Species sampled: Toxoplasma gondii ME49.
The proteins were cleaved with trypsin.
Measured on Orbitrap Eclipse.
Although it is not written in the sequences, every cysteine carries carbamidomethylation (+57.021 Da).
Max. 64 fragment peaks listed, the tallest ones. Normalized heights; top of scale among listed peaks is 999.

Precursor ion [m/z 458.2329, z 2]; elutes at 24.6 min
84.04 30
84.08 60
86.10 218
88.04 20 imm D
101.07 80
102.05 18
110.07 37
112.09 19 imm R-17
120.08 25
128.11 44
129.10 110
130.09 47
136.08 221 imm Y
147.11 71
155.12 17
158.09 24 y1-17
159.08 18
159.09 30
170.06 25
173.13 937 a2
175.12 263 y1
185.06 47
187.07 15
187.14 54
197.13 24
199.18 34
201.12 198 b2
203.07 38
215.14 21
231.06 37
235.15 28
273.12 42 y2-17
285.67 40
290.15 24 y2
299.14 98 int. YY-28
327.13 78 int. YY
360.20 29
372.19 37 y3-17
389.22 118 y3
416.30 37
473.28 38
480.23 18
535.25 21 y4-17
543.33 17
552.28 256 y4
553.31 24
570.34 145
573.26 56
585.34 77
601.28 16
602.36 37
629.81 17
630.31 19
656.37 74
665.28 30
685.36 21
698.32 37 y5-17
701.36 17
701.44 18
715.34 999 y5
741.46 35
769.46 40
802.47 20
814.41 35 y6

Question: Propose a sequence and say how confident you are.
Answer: TVYYVDR 99%